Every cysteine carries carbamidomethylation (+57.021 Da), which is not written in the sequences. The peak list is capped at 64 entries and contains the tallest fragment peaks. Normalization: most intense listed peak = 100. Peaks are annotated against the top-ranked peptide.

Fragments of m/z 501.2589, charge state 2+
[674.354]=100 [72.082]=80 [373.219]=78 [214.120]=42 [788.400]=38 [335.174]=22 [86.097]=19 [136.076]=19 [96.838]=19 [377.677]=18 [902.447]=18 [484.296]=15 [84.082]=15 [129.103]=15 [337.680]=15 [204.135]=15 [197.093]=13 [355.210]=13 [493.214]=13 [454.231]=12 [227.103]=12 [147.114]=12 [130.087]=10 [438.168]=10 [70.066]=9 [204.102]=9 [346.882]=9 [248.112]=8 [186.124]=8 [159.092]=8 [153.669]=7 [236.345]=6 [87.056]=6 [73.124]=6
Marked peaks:
y1 147.11
y2 204.14
y3 335.17
y6 674.35
y6 2+ 337.68
y7 788.40
y8 902.45
b2 214.12
y1-H2O 129.10
y1-NH3 130.09
b2-NH3 197.09
a2 186.12
int PE 227.10
int NPEI 454.23
Imm-P 70.07
Imm-V 72.08
Imm-K-NH3 84.08
Imm-L/I 86.10
Imm-N 87.06
Best candidate: VNNPEIMGK, 0.99
Mods: none
Molecular formula: C42H72N12O14S
Calculated monoisotopic mass: 1000.5012 Da
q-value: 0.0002
Order not shown by the fragments: P4-I6

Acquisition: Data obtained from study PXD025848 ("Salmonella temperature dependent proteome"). The sample was obtained from Salmonella enterica subsp. enterica serovar Typhimurium str. 14028S. The study examines how Salmonella Typhimurium adapts its proteome to growth outside the host, combining nutrient-rich (LB) or minimal (PCN) medium with growth temperatures from 8 °C to 37 °C. Whole-cell lysates of wild-type cultures at late-log phase were analysed by label-free quantification, with three biological replicates per condition. Each lower temperature was compared with 37 °C in the same medium. Recorded for this sample: strain: 14028s (NCTC 12023); genotype: wild type; material: whole cell lysate; treatment: growth temperature 20 °C; medium: LB medium. Enzyme used for proteolysis: trypsin. Instrument used: Q Exactive.